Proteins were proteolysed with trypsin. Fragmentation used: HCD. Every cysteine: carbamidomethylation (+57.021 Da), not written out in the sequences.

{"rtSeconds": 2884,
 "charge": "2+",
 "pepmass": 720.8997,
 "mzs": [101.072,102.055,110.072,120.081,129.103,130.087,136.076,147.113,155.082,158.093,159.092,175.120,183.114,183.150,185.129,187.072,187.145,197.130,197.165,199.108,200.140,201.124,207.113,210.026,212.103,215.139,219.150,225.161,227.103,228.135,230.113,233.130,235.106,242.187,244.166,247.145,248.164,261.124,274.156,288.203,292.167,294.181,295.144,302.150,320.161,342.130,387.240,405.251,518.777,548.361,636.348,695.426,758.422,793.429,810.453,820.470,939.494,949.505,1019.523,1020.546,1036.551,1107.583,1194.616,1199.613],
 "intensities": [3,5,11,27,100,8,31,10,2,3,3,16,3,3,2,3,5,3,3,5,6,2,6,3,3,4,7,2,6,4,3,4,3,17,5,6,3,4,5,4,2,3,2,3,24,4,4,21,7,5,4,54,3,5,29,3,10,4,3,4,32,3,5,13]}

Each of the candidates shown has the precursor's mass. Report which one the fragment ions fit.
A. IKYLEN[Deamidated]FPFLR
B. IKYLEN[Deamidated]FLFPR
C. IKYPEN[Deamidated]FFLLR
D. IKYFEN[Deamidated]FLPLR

IKYPEN[Deamidated]FFLLR (C). b and y ion matches: 7 for A, 6 for B, 11 for C and 7 for D.

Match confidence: 99%
Peak identities: Imm-E at 102.055; Imm-F at 120.081; Imm-Y at 136.076; y1-NH3 at 158.093; y1 at 175.120; internal-PE-CO at 199.108; b2-NH3 at 225.161; internal-PE at 227.103; internal-YP-CO at 233.130; b2 at 242.187; internal-YP at 261.124; y2 at 288.203; internal-KY at 292.167; internal-FF at 295.144; internal-PEN[Deamidated] at 342.130; b3-H2O at 387.240; b3 at 405.251; y8²⁺ at 518.777; y4 at 548.361; y5 at 695.426; y6-NH3 at 793.429; y6 at 810.453; y7 at 939.494; y8-NH3 at 1019.523; y8 at 1036.551; y9 at 1199.613